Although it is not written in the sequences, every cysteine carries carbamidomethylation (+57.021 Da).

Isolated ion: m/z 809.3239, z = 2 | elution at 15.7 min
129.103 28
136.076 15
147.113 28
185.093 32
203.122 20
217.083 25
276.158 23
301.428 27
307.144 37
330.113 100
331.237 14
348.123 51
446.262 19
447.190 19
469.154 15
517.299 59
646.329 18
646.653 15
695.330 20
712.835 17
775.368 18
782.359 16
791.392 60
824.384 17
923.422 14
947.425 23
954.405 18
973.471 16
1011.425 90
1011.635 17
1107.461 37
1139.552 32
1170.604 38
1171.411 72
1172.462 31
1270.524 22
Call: DTMVCGGDGTM[+15.9949]AVCK [99%]
Chemical formula: C61H104N18O25S4 | Share of listed intensity explained: 45% | Bond coverage: 8 of 14
Annotation:
129.103 28 y1-18
136.076 15 none
147.113 28 y1
185.093 32 none
203.122 20 none
217.083 25 b2
276.158 23 none
301.428 27 none
307.144 37 y2
330.113 100 b3-18
331.237 14 none
348.123 51 b3
446.262 19 none
447.190 19 b4
469.154 15 none
517.299 59 none
646.329 18 none
646.653 15 none
695.330 20 none
712.835 17 none
775.368 18 none
782.359 16 y7
791.392 60 none
824.384 17 none
923.422 14 none
947.425 23 y10-64
954.405 18 y9
973.471 16 none
1011.425 90 y10
1011.635 17 none
1107.461 37 y11-64
1139.552 32 none
1170.604 38 none
1171.411 72 none
1172.462 31 none
1270.524 22 y12

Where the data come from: The sample was prepared from Danio rerio. The sample: material: gastrointestinal tract. Protein cleavage by trypsin. Instrument: Q Exactive HF (fragmentation by HCD).